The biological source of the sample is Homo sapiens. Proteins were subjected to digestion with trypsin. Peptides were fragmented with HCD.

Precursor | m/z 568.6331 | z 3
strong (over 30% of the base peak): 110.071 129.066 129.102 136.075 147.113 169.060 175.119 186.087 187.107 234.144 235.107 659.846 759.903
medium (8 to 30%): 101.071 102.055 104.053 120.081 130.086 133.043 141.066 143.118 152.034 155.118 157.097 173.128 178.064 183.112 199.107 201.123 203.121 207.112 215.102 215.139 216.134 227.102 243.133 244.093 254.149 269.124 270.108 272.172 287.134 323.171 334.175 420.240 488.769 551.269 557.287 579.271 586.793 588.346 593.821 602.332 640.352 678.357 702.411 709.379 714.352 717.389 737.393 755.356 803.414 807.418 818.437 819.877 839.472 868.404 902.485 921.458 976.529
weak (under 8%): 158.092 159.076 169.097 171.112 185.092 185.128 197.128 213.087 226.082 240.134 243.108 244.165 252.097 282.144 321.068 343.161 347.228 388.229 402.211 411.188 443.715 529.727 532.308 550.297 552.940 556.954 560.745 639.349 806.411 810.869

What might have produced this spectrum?
GQTVDQVHHAVNALSK
ID confidence: 0.99

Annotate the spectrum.
101.071 is immonium Q; 110.071 is immonium H; 129.102 is y(1)-H2O; 130.086 is y(1)-NH3; 147.113 is y(1); 158.092 is a(2); 169.060 is b(2)-NH3; 186.087 is b(2); 201.123 is y(4)-NH3^2; 216.134 is y(2)-H2O; 234.144 is y(2); 269.124 is b(3)-H2O; 270.108 is b(3)-NH3; 287.134 is b(3); 343.161 is int(VDQ); 347.228 is y(3); 420.240 is y(8)^2; 488.769 is y(9)^2; 532.308 is y(5); 586.793 is b(11)^2; 593.821 is y(11)-NH3^2; 602.332 is y(11)^2; 659.846 is y(12)^2; 702.411 is y(7); 709.379 is y(13)^2; 759.903 is y(14)^2; 839.472 is y(8); 976.529 is y(9)

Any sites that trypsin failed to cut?
Zero.

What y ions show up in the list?
y1, y2, y3, y5, y7, y8, y9, y11, y12, y13 and y14.